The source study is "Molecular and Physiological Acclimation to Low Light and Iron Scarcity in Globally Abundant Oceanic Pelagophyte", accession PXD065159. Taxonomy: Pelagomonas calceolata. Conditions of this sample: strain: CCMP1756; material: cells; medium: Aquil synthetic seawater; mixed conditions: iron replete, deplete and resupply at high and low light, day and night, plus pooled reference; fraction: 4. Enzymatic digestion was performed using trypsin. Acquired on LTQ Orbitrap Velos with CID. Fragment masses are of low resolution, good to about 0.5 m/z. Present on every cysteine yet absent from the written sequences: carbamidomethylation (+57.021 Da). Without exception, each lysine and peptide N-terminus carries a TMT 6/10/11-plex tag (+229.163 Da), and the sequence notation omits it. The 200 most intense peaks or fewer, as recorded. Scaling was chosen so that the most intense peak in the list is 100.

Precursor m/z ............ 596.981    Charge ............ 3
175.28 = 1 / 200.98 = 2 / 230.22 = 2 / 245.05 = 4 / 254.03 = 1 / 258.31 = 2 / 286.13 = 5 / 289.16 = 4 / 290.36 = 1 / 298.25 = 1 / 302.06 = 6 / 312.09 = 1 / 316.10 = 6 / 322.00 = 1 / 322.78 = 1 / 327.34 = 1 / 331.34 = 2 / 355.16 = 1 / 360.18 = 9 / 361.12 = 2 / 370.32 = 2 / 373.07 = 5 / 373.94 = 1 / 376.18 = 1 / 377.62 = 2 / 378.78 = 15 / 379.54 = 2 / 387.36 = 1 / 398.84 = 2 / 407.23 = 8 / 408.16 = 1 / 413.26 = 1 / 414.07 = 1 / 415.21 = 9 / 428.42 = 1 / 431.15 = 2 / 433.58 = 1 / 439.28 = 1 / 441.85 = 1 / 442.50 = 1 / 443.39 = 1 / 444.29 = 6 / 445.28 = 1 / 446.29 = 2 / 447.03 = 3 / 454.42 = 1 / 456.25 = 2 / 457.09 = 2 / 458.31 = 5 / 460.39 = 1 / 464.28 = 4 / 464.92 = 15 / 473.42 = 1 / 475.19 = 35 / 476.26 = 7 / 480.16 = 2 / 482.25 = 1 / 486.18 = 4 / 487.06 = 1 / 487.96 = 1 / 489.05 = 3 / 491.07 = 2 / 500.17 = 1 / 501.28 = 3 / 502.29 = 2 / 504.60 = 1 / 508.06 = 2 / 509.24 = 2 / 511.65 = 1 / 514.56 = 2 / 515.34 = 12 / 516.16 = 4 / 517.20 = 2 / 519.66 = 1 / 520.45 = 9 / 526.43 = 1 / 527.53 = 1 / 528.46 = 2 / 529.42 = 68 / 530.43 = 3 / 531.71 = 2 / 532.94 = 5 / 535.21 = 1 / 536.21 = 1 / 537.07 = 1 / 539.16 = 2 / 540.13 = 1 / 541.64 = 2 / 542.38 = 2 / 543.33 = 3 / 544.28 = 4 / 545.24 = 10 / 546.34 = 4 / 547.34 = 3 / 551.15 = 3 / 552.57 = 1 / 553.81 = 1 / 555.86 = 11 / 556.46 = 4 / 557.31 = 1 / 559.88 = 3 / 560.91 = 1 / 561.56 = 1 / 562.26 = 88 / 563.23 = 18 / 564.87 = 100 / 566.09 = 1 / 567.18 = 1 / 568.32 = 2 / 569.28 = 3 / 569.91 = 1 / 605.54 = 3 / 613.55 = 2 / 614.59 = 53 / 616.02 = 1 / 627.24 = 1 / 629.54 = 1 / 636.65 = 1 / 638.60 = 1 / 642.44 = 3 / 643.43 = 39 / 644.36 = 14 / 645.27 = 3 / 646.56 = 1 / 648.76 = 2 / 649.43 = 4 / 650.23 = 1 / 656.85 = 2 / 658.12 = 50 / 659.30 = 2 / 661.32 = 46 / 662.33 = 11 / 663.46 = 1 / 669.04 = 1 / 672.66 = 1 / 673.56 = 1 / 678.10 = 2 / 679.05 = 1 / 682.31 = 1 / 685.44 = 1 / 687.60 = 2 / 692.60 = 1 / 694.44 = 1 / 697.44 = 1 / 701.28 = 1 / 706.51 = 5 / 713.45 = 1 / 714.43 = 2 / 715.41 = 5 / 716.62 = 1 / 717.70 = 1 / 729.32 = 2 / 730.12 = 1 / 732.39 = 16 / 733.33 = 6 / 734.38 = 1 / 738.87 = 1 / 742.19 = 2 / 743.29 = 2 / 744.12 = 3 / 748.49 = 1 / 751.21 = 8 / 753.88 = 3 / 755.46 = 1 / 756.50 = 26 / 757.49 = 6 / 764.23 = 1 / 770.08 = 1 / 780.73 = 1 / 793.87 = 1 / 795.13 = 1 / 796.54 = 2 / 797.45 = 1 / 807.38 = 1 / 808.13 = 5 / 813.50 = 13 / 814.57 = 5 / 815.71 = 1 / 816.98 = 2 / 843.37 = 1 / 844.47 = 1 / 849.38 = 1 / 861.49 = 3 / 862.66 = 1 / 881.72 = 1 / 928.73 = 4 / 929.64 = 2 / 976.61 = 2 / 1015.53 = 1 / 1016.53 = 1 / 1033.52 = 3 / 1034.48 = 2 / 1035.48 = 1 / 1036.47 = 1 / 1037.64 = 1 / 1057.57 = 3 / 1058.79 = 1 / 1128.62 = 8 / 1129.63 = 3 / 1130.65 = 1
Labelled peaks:
289.16	y_2 +NR
360.18	y_3 +A
475.19	y_4 +D
562.26	y_5 +S
661.32	y_6 +V
732.39	y_7 +A
861.49	y_8 +E
1033.52	y_10 +GD
444.29	b_2 +TL
515.34	b_3 +A
643.43	b_4 +Q
756.50	b_5 +L
378.78	b_5 2+
813.50	b_6 +G
407.23	b_6 2+
464.92	b_7 2+ +D
1057.57	b_8 +E
529.42	b_8 2+
1128.62	b_9 +A
564.87	b_9 2+
614.59	b_10 2+ +V
658.12	b_11 2+ +S
751.21	b_13 2+ +DA
544.28	y_5-H2O
545.24	y_5-NH3
520.45	b_8-H2O 2+
555.86	b_9-H2O 2+
361.12	y_3 13C
445.28	b_2 13C
476.26	y_4 13C
516.16	b_3 13C
546.34	y_5-NH3 13C
563.23	y_5 13C
644.36	b_4 13C
662.33	y_6 13C
733.33	y_7 13C
757.49	b_5 13C
814.57	b_6 13C
862.66	y_8 13C
1034.48	y_10 13C
1129.63	b_9 13C
Potential peptides:
- TLAQLGDEAVSDANR	confident
Calculated monoisotopic mass: 1787.9216 Da | Intensity explained: 72% | Bond coverage: 12 of 14 | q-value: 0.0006 | Measured neutral mass: 1787.921 Da